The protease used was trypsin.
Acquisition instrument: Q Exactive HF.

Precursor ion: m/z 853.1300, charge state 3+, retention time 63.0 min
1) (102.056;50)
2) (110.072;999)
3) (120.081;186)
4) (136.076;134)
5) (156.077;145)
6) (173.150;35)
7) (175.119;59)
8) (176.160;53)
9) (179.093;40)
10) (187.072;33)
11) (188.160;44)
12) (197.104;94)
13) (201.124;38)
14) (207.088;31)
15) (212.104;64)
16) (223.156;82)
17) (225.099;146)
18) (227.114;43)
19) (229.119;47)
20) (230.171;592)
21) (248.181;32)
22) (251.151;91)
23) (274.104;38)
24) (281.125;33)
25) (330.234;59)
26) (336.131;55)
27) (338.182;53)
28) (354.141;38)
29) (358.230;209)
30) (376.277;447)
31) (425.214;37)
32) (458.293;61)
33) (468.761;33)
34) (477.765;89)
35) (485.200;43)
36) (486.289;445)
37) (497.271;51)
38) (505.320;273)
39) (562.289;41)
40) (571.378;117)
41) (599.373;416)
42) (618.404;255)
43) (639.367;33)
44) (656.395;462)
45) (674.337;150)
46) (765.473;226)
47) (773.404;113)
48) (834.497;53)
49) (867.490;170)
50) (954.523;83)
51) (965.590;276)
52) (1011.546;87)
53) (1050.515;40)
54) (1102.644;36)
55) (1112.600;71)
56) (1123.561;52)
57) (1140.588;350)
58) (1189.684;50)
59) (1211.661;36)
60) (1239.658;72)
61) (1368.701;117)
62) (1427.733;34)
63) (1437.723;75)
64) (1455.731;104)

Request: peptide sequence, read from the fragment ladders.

For precursor m/z 853.1300 and charge 3+: neutral mass 2556.368 Da.

y ions, from the C-terminus, starting at water plus a proton (19.018):
y1 376.277: +357.259 = K(+229.16)
y2 505.320: +129.043 = E
y3 618.404: +113.084 = L/I
y4 765.473: +147.069 = F
y6 965.590: +200.117 = a gap consistent with L/I + S, or T + V
y7 1102.644: +137.054 = H
y8 1189.684: +87.040 = S
Step from the last y ion to MH+: 1367.69 = a gap, left open

b ladder from the N-terminus, baseline proton = 1.007:
b1 358.230: +357.223 = Q with the terminal +229.16
b2 486.289: +128.059 = Q
b3 599.373: +113.084 = L/I
b4 656.395: +57.022 = G
b6 867.490: +211.095 = a gap consistent with N + P
b7 954.523: +87.033 = S
b8 1011.546: +57.023 = G
b9 1140.588: +129.042 = E
b10 1239.658: +99.070 = V
b11 1368.701: +129.043 = E
b12 1455.731: +87.030 = S

Reading, N- to C-terminus: (+229.16)-QQLG[211.095 Da]SGEVESH[200.117 Da]FLEK(+229.16) (unresolved stretches are given as masses). Mass does not tell L from I, so L stands for either.

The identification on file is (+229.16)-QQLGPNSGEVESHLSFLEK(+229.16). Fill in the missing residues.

211.095 = PN (calculated 211.096)
200.117 = LS (calculated 200.116)
Its calculated mass is 2556.359 Da, and the precursor gives 2556.368.

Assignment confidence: very high
Assignments:
110.072 → imm(H)
230.171 → intact tag
656.395 → b4
376.277 → y1
486.289 → b2
599.373 → b3
1140.588 → b9
965.590 → y6
505.320 → y2
618.404 → y3
765.473 → y4
358.230 → b1
120.081 → imm(F)
867.490 → b6
225.099 → internal SH
571.378 → a3
1368.701 → b11
1455.731 → b12
197.104 → internal SH-CO
251.151 → internal HL
1011.546 → b8
954.523 → b7
223.156 → internal HL-CO
1437.723 → b12-H2O
1239.658 → b10
1112.600 → a9
212.104 → internal PN
458.293 → a2
330.234 → a1
336.131 → internal ESH-H2O
338.182 → internal SHL
834.497 → y5-H2O
1123.561 → b9-NH3
102.056 → imm(E)
1189.684 → y8
229.119 → internal EV
485.200 → internal PNSGE
201.124 → internal LS
354.141 → internal ESH
274.104 → internal SGE
425.214 → internal SHLS
1211.661 → a10
1102.644 → y7
1427.733 → a12
187.072 → internal GE
639.367 → b4-NH3
207.088 → internal SH-H2O